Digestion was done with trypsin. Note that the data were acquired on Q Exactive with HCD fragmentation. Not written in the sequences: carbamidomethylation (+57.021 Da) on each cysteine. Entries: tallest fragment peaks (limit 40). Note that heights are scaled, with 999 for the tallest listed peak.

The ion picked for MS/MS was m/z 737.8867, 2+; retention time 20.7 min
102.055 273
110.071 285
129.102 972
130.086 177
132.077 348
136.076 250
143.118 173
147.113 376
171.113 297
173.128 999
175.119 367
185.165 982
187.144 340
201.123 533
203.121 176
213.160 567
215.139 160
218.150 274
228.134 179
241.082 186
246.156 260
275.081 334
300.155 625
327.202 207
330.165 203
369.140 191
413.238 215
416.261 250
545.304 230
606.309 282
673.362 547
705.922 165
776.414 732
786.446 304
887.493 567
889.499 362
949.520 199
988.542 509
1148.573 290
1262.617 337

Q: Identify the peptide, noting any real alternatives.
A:
#1 VLNCTTIQEAVAR (confidence 99%)

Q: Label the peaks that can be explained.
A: immonium E (102.055); y1 (175.119); a2 (185.165); b2 (213.160); y2 (246.156); internal EAV (300.155); b3 (327.202); y4 (416.261); y5 (545.304); y6 (673.362); y7 (786.446); y8 (887.493); y9 (988.542); y10 (1148.573); y11 (1262.617)

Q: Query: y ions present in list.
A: y1, y2, y4, y5, y6, y7, y8, y9, y10 and y11.

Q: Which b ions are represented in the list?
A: b2 and b3.